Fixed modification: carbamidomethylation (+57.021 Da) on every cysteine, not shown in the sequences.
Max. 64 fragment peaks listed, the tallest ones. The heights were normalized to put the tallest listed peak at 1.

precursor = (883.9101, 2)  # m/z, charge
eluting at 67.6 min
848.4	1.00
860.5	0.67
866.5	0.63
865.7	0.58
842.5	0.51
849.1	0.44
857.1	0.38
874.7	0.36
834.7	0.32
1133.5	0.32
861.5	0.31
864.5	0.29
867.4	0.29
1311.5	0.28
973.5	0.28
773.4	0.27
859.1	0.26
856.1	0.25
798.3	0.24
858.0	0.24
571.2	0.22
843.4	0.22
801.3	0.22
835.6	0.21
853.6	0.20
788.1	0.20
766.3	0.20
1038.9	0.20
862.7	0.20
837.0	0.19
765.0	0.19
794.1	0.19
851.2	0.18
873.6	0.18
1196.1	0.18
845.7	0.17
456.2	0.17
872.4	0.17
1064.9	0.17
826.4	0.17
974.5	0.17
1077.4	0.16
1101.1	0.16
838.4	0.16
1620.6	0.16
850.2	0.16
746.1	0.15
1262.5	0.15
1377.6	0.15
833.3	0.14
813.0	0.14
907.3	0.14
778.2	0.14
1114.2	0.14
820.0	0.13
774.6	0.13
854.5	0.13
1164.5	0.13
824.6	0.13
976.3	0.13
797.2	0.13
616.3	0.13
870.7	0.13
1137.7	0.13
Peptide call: EFLDECLSSDDPLVK, probability 0.99
Chemical formula: C76H119N17O29S
Share of listed intensity explained: 26%
Bond coverage: 9 of 14
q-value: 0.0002
Order taken from the database: E1-F2, S9-D11, P12-V14
Peak labels:
mz,ion
456.2,y4
773.4,y7
860.5,y8
973.5,y9
1133.5,y10
1262.5,y11
1377.6,y12
746.1,y13^2
907.3,b7
1311.5,b11
1620.6,b14
616.3,b5-18
976.3,b8-18
766.3,a6
874.7,precursor-18^2
861.5,y8+i
974.5,y9+i

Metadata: Proteolysis: trypsin. Ions fragmented via CID. Fragments were measured at unit resolution, so match them within 0.5 m/z.